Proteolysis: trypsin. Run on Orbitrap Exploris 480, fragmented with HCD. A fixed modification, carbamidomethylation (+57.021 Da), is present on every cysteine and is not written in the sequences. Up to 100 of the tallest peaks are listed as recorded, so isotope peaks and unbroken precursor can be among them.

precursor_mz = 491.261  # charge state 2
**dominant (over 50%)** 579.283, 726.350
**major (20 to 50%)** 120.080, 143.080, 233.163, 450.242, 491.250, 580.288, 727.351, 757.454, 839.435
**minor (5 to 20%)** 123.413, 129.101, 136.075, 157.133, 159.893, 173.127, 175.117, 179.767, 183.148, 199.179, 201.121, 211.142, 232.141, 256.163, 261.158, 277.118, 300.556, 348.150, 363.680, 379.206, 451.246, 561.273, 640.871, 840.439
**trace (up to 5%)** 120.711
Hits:
1) AALFEAFGR: 99%
Molecular formula: C46H68N12O12
Theoretical neutral mass: 980.5080 Da
Matched intensity: 77%
Cleavages seen: 7 of 8
Fragment matches: 120.080: imm. F, 143.080: b2, 175.117: y1, 232.141: y2, 233.163: int(LF-CO), 256.163: b3, 261.158: int(LF), 277.118: int(FE), 348.150: int(FEA), 363.680: y6²⁺, 379.206: y3, 450.242: y4, 451.246: y4+i, 561.273: y5-H2O, 579.283: y5, 580.288: y5+i, 726.350: y6, 727.351: y6+i, 839.435: y7, 840.439: y7+i